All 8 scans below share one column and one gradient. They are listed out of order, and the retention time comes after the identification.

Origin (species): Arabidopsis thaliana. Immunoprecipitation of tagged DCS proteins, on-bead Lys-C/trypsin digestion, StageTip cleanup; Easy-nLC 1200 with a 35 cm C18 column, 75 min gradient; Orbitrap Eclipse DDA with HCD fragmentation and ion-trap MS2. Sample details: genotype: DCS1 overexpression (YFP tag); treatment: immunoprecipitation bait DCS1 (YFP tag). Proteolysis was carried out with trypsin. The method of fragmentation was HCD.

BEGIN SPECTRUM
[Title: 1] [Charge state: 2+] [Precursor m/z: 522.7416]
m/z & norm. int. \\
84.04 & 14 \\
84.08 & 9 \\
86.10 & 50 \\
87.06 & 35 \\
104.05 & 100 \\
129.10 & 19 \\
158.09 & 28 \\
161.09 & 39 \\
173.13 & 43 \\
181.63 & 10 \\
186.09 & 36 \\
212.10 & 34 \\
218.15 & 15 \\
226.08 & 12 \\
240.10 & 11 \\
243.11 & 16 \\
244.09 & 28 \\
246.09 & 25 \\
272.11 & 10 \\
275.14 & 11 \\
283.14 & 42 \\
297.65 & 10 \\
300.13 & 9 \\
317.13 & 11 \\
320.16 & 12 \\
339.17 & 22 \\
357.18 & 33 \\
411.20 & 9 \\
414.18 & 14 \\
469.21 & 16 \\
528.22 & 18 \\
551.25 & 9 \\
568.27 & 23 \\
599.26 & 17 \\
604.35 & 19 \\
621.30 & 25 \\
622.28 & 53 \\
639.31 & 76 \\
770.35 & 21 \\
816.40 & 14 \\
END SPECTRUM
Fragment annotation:
y2+: 161.09
y3+: 275.14
b2+: 244.09
b3+: 357.18
b5+: 568.27
b6+: 639.31
b7+: 770.35
b2-H2O+: 226.08
b3-H2O+: 339.17
b5-NH3+: 551.25
b6-H2O+: 621.30
b6-NH3+: 622.28
internal-NA-CO: 158.09
internal-NA: 186.09
internal-PN: 212.10
internal-MN: 246.09
internal-PNA: 283.14
internal-NAM: 317.13
internal-PNAM: 414.18
internal-PNAMN: 528.22
internal-PNAMNA: 599.26
immonium Q-NH3: 84.04
immonium L/I: 86.10
immonium N: 87.06
immonium M: 104.05
Putative peptide: QDLPNAMNAA
Estimated confidence: 99%
Other contenders: none in contention
RT (min): 54.1

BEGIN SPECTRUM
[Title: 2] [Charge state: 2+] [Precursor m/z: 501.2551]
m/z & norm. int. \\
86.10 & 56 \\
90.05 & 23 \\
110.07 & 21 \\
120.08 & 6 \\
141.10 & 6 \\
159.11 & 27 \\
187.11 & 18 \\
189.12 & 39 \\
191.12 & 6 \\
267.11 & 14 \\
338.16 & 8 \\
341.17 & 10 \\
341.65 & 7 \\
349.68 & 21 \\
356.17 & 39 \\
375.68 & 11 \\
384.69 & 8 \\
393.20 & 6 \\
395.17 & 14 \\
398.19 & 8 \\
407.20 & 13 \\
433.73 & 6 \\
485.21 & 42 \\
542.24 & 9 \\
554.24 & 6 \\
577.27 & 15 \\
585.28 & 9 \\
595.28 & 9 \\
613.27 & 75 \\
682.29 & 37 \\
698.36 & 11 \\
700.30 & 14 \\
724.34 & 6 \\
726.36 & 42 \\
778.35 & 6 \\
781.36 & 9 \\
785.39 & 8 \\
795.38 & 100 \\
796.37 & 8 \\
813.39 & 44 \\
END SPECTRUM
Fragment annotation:
y1+: 90.05
y2+: 189.12
b3+: 356.17
b4+: 485.21
b5+: 613.27
b6+: 726.36
b7+: 813.39
b7++: 407.20
b3-H2O+: 338.16
b7-H2O+: 795.38
b7-NH3+: 796.37
b7-H2O++: 398.19
a2+: 191.12
a5+: 585.28
a6+: 698.36
a7+: 785.39
internal-SV-CO: 159.11
internal-SV: 187.11
internal-HE: 267.11
internal-HEQ: 395.17
internal-FHEQ: 542.24
immonium L/I: 86.10
immonium H: 110.07
immonium F: 120.08
Putative peptide: AFHEQLSVA
Estimated confidence: 99%
Other contenders: none in contention
RT (min): 46.1

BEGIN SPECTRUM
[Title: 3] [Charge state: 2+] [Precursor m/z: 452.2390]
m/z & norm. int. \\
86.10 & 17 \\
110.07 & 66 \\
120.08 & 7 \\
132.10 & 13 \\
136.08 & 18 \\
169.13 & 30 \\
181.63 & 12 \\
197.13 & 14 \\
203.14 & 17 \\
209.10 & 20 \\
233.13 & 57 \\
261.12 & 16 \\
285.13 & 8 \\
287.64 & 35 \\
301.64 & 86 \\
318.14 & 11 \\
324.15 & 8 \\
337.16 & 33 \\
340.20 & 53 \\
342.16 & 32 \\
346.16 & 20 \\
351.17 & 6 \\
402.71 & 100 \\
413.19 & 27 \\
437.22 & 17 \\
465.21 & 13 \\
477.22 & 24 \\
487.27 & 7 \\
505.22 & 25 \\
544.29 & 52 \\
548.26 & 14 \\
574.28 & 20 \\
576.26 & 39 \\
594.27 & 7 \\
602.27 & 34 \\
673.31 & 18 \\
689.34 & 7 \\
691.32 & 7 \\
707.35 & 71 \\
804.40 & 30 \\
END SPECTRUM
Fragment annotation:
y1+: 132.10
y2+: 203.14
y3+: 340.20
y4+: 487.27
y5+: 544.29
y6+: 707.35
y7+: 804.40
y7++: 402.71
b2+: 197.13
b6++: 351.17
a2+: 169.13
internal-HA: 209.10
internal-PY-CO: 233.13
internal-PY: 261.12
internal-FH: 285.13
internal-PYG: 318.14
internal-GFH: 342.16
internal-GFHA: 413.19
internal-PYGF: 465.21
internal-YGFH: 505.22
internal-PYGFH: 602.27
internal-PYGFHA: 673.31
immonium L/I: 86.10
immonium H: 110.07
immonium F: 120.08
immonium Y: 136.08
Putative peptide: VPYGFHAL
Estimated confidence: 99%
Other contenders: none in contention
RT (min): 67.6

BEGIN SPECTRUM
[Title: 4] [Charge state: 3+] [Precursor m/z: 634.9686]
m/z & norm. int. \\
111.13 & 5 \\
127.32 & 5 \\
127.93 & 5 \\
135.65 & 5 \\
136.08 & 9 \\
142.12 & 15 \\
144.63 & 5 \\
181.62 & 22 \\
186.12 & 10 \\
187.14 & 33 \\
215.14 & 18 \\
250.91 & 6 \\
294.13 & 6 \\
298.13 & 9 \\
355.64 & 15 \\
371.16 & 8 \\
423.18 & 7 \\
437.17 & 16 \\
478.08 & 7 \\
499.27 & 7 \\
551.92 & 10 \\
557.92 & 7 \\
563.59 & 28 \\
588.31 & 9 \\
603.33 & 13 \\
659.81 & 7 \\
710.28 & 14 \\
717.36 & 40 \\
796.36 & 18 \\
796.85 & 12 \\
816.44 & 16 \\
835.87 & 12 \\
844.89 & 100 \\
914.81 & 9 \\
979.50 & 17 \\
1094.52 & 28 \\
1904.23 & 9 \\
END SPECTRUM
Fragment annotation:
y5+: 603.33
y6+: 717.36
y7+: 816.44
y8+: 979.50
y9+: 1094.52
y11++: 659.81
y14++: 796.36
y15++: 844.89
y15+++: 563.59
b2+: 215.14
y15-H2O++: 835.87
a2+: 187.14
internal-PGTD: 371.16
immonium Y: 136.08
Putative peptide: ITPGTDSHDYVNSNLNR
Estimated confidence: 99%
Other contenders: none in contention
RT (min): 43.8

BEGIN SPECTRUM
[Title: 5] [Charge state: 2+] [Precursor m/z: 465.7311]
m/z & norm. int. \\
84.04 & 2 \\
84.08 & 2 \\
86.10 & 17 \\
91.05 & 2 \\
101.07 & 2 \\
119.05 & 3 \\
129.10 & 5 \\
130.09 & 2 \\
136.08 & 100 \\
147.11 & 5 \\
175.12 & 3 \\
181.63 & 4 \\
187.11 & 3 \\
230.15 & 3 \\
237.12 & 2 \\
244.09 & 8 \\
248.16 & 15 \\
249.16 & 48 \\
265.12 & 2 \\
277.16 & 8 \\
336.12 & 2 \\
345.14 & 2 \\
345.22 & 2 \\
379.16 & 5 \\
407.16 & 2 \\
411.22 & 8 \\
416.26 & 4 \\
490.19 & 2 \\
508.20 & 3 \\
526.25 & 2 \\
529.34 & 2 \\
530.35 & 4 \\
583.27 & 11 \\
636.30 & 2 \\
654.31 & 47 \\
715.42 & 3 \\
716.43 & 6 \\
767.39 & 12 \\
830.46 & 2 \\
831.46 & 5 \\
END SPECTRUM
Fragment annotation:
y1+: 147.11
y2+: 248.16
y3+: 411.22
y4+: 526.25
y5+: 583.27
y6+: 654.31
y7+: 767.39
b2+: 277.16
y1-H2O+: 129.10
y1-NH3+: 130.09
y2-H2O+: 230.15
y6-H2O+: 636.30
a2+: 249.16
internal-YT-CO: 237.12
internal-AGD: 244.09
internal-YT: 265.12
internal-GDY: 336.12
internal-AGDY: 407.16
immonium K-NH3: 84.08
immonium L/I: 86.10
immonium Y: 136.08
Putative peptide: YLAGDYTK
Estimated confidence: 99%
Other contenders: none in contention
RT (min): 28.9

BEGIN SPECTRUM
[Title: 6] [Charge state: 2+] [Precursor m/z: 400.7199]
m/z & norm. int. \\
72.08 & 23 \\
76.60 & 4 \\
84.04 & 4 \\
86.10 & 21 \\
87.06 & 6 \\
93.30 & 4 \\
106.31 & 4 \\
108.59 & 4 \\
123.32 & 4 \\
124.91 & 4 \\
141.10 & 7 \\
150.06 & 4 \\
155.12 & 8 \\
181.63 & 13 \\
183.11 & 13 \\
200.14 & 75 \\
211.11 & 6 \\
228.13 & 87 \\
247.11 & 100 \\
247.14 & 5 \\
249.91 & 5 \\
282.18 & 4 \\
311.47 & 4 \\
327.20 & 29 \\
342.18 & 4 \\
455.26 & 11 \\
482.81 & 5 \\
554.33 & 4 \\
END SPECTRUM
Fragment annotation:
y1+: 150.06
y2+: 247.11
b2+: 228.13
b3+: 327.20
b4+: 455.26
b5+: 554.33
b2-NH3+: 211.11
a1+: 87.06
a2+: 200.14
immonium V: 72.08
immonium Q-NH3: 84.04
immonium L/I: 86.10
Putative peptide: NIVQVPM
Estimated confidence: 95%
Other contenders: none in contention
RT (min): 77.6

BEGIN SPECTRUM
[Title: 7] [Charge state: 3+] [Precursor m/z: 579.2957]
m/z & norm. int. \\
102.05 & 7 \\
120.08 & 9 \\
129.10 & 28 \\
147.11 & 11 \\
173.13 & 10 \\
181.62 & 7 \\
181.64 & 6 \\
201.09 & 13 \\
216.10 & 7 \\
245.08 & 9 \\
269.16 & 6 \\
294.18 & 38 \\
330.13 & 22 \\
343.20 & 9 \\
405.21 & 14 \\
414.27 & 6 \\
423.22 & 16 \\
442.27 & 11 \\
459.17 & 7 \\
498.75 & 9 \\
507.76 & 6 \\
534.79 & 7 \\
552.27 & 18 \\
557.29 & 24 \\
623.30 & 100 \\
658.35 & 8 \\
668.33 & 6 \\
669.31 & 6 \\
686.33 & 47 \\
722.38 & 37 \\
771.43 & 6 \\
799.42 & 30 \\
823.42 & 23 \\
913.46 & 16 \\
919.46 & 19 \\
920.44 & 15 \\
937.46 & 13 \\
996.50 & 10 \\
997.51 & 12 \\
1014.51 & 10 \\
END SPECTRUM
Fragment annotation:
y1+: 147.11
y2+: 294.18
y3+: 423.22
y4+: 552.27
y5+: 623.30
y6+: 722.38
y7+: 823.42
y8+: 937.46
b3+: 343.20
b4+: 442.27
b5+: 557.29
b6+: 686.33
b7+: 799.42
b8+: 913.46
b9+: 1014.51
b9++: 507.76
y1-H2O+: 129.10
y3-H2O+: 405.21
y8-H2O+: 919.46
y8-NH3+: 920.44
b6-H2O+: 668.33
b6-NH3+: 669.31
b9-H2O+: 996.50
b9-H2O++: 498.75
a4+: 414.27
a6+: 658.35
internal-AE: 201.09
internal-NT: 216.10
internal-DE: 245.08
internal-DVD: 330.13
internal-DVDE: 459.17
immonium E: 102.05
immonium F: 120.08
b9-H2O+ 13C: 997.51
Putative peptide: KVDVDELNTVAEEFK
Estimated confidence: 99%
Other contenders: none in contention
RT (min): 89.6

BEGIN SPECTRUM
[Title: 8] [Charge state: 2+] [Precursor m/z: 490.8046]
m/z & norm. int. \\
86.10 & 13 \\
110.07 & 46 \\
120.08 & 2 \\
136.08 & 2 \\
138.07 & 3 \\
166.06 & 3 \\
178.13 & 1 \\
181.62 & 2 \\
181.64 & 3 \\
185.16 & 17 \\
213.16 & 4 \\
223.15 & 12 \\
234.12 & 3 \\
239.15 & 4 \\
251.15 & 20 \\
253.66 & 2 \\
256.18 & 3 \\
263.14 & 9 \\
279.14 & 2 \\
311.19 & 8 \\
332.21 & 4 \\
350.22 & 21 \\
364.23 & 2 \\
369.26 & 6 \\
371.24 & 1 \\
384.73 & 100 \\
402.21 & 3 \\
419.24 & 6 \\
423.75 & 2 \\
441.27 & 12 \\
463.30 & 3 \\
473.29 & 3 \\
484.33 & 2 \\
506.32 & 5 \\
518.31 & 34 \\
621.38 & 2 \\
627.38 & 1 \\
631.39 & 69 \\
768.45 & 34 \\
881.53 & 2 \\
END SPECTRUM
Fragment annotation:
y2+: 263.14
y3+: 419.24
y4+: 518.31
y5+: 631.39
y6+: 768.45
y6++: 384.73
y7+: 881.53
y7++: 441.27
b2+: 213.16
b3+: 350.22
b4+: 463.30
y3-NH3+: 402.21
b3-H2O+: 332.21
a2+: 185.16
internal-LH-CO: 223.15
internal-LH: 251.15
internal-VR: 256.18
internal-LHL: 364.23
internal-LVR: 369.26
internal-HLVR: 506.32
immonium L/I: 86.10
immonium H: 110.07
immonium F: 120.08
Putative peptide: VLHLVRPF
Estimated confidence: 98%
Other contenders: none in contention
RT (min): 68.3